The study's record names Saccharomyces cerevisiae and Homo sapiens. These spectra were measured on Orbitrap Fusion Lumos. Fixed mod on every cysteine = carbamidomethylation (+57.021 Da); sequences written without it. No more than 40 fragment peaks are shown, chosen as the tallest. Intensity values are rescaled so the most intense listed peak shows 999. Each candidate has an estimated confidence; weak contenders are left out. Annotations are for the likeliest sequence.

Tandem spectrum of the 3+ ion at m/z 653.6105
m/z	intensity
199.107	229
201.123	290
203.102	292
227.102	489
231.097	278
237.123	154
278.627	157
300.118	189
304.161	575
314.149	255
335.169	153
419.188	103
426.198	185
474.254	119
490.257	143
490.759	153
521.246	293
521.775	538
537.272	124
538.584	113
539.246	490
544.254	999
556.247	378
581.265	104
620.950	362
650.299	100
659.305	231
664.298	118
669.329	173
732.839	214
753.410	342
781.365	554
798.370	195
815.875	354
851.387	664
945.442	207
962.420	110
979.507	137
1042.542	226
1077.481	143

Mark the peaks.
304.161: y2 | 419.188: y3 | 556.247: y4 | 278.627: y4^2 | 669.329: y5 | 335.169: y5^2 | 798.370: y6 | 945.442: y7 | 537.272: y8^2 | 659.305: y10^2 | 732.839: y11^2 | 781.365: y12^2 | 521.246: y12^3 | 231.097: b2 | 650.299: y10-H2O^2 | 815.875: y13-H3PO4^2 | 300.118: b3-H3PO4 | 203.102: a2 | 620.950: prec-H3PO4^3

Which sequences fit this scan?
TES(+79.97)PFEDKFEIHDER
Certainty: 99%
Competing matches: nothing close